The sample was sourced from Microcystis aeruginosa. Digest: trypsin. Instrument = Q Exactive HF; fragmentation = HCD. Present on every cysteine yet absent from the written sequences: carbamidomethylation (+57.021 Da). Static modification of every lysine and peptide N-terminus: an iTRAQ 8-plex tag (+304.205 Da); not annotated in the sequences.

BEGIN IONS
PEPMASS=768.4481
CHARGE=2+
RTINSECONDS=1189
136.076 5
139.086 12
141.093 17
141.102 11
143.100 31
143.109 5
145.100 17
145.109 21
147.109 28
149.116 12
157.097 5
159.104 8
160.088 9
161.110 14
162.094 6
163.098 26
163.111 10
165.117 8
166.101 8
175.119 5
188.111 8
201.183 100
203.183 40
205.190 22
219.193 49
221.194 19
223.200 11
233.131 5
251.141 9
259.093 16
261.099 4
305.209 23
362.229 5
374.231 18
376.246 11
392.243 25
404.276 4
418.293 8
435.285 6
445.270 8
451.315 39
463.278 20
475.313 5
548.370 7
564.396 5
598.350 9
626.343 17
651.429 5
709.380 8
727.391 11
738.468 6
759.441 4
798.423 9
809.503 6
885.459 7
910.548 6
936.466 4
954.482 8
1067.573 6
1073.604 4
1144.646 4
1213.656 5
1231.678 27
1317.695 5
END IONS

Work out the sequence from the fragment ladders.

The neutral mass is 1534.882 Da for the 2+ precursor at m/z 768.4481.

y series, read from the C-terminus, starting from water plus a proton (19.018):
y1 451.315: +432.297 = K(+304.21)
y2 564.396: +113.081 = L/I
y3 651.429: +87.033 = S
y4 738.468: +87.039 = S
y5 809.503: +71.035 = A
y6 910.548: +101.045 = T
y7 1073.604: +163.056 = Y
y8 1144.646: +71.042 = A
The last y ion falls 391.24 short of MH+, which corresponds to S with the terminal +304.21

Take a proton (1.007) as the start and read the b series from the N-terminus:
b1 392.243: +391.236 = S with the terminal +304.21
b2 463.278: +71.035 = A
b3 626.343: +163.065 = Y
b4 727.391: +101.048 = T
b5 798.423: +71.032 = A
b6 885.459: +87.036 = S
Taking water and the last b ion from MH+ leaves 632.42 = a gap (residues unknown)

The matching peptide is SAYTASSLK; 1534.882 Da is its calculated mass. The steps do not tell L from I, so the letters chosen there are not shown by the ladders.

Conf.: 99%
Labelled peaks:
451.32: y1 +K
564.40: y2 +L
651.43: y3 +S
738.47: y4 +S
809.50: y5 +A
910.55: y6 +T
1073.60: y7 +Y
1144.65: y8 +A
392.24: b1 +S
463.28: b2 +A
626.34: b3 +Y
727.39: b4 +T
798.42: b5 +A
885.46: b6 +S
445.27: b2-H2O
709.38: b4-H2O
954.48: b7-H2O
1067.57: b8-H2O
435.29: a2
598.35: a3
759.44: p-H2O^2+
136.08: Imm-Y
305.21: intact tag